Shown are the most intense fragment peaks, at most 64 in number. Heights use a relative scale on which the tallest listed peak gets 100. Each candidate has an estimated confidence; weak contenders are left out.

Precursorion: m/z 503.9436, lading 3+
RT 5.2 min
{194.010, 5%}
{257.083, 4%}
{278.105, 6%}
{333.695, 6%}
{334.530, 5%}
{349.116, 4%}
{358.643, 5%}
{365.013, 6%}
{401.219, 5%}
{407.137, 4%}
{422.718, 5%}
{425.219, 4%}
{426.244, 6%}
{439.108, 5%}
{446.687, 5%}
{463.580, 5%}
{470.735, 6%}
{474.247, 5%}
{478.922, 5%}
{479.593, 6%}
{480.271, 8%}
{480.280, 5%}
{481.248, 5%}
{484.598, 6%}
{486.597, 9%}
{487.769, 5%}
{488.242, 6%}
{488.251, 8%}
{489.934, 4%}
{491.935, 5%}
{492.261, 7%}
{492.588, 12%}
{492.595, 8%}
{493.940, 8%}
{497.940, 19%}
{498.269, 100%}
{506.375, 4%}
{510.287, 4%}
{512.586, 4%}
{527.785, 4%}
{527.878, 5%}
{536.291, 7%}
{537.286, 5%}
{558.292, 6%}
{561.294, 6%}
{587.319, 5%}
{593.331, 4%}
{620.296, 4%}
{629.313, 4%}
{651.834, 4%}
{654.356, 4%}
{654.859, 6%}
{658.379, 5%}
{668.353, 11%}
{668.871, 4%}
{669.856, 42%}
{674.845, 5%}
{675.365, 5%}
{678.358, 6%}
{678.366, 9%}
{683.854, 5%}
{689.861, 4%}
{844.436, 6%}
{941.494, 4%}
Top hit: GPGARARYQKSYR [98%]
Modifications: none
Elemental formula: C65H104N24O18
Calculated monoisotopic mass: 1508.7960 Da
Error: +8.6 ppm
Organism: Mus musculus
Neutral mass: 1508.809 Da
Residues whose order the peaks leave open: G1-P2, G3-R5, Y8-K10, S11-Y12
Fragment assignments: y3 = 425.219 | y6 = 844.436 | y6(2+) = 422.718 | y8(2+) = 536.291 | y11(2+) = 678.366 | b6 = 510.287 | b7(2+) = 333.695 | b12(2+) = 668.353 | y8-NH3(2+) = 527.785 | y11-NH3(2+) = 669.856 | b6-H2O = 492.261 | b9-NH3(2+) = 470.735 | prec-H2O(3+) = 497.940 | prec-NH3(3+) = 498.269

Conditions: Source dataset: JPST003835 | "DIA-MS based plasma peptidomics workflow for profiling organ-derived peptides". Species sampled: Mus musculus. Recorded for this sample: material: liver; extract: endogenous peptide extract. The workflow contained no protease digestion step. These spectra were measured on timsTOF HT.